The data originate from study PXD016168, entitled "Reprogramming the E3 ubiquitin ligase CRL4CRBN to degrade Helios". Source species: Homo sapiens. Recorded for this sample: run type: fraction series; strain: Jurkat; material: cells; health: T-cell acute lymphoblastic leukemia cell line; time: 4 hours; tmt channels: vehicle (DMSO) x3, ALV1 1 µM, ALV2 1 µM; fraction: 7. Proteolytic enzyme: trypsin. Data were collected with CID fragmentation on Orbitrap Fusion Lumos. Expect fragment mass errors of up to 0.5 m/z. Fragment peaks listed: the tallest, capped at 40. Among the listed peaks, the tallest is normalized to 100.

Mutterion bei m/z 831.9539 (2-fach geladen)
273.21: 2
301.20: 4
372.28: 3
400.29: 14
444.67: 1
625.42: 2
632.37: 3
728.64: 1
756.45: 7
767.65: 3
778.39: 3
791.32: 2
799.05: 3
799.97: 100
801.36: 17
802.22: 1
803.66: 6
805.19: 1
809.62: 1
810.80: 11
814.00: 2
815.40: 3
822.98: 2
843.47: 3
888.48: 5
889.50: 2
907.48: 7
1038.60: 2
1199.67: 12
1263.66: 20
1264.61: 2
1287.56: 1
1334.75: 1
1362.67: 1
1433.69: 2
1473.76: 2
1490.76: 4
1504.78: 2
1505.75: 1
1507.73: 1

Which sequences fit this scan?
[+229.1629]-AVPQMPTGM[+15.9949]EK[+229.1629]
Conf.: 0.99

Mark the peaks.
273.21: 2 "a1"
301.20: 4 "b1"
372.28: 3 "a2"
400.29: 14 "b2"
444.67: 1 "?"
625.42: 2 "b4"
632.37: 3 "y9++"
728.64: 1 "?"
756.45: 7 "b5"
767.65: 3 "?"
778.39: 3 "?"
791.32: 2 "?"
799.05: 3 "?"
799.97: 100 "?"
801.36: 17 "?"
802.22: 1 "?"
803.66: 6 "?"
805.19: 1 "?"
809.62: 1 "?"
810.80: 11 "?"
814.00: 2 "?"
815.40: 3 "?"
822.98: 2 "p-H2O++"
843.47: 3 "?"
888.48: 5 "?"
889.50: 2 "?"
907.48: 7 "y6"
1038.60: 2 "y7"
1199.67: 12 "?"
1263.66: 20 "y9"
1264.61: 2 "y9 iso1"
1287.56: 1 "?"
1334.75: 1 "?"
1362.67: 1 "?"
1433.69: 2 "?"
1473.76: 2 "?"
1490.76: 4 "?"
1504.78: 2 "?"
1505.75: 1 "?"
1507.73: 1 "?"

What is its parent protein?
Enhancer of polycomb homolog 1 (EPC1, Q9H2F5), residues 37 to 47 (other genes whose proteins hold it: 1).

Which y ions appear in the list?
y6, y7 and y9.

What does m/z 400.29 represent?
That's b2 at m/z 400.29, in other words the first 2 residues (AV), charge 1+.

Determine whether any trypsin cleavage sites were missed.
No, none.